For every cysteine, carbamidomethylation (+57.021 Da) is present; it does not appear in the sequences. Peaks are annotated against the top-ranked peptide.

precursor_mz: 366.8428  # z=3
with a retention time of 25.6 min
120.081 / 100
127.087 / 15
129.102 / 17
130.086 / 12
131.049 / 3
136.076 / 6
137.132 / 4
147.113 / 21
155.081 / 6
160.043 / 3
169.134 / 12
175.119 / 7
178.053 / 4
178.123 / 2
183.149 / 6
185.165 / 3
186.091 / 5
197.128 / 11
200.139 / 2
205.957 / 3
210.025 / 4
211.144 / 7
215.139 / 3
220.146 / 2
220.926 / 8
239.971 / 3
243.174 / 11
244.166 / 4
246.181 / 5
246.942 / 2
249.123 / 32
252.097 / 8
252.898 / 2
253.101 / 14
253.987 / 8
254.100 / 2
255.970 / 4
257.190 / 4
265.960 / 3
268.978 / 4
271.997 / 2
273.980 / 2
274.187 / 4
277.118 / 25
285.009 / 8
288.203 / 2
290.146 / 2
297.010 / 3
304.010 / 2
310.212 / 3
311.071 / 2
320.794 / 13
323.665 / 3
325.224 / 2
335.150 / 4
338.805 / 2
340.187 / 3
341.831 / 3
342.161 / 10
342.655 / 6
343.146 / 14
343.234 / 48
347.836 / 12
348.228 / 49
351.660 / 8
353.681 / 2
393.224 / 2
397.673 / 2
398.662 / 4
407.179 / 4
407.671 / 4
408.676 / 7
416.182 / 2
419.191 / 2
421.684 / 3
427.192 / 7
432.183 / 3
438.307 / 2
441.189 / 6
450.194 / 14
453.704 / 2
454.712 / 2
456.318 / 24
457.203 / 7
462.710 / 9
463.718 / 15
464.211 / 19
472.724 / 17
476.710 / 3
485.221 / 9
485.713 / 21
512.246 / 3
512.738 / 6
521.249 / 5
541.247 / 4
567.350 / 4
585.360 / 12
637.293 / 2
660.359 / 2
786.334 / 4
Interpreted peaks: 147.113 y1, 416.182 y7^2, 472.724 y8^2, 521.249 y9^2, 347.836 y9^3, 155.081 b2, 129.102 y1-H2O, 130.086 y1-NH3, 200.139 y2-H2O, 407.179 y7-H2O^2, 407.671 y7-NH3^2, 463.718 y8-H2O^2, 464.211 y8-NH3^2, 512.246 y9-H2O^2, 512.738 y9-NH3^2, 127.087 a2, 136.076 Imm-Y
Best hit: GPLEYVPSAK + a calcium ion in place of two protons (+37.947 Da) (site open)
Confidence: 0.25

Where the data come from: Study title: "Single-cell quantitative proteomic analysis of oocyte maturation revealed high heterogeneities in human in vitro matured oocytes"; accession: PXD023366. The sample originates from Homo sapiens. Experimental condition: material: oocyte (single cell); time: metaphase II; treatment: in vivo maturation. The digesting enzyme was trypsin. Fragmentation: HCD; instrument: Q Exactive HF.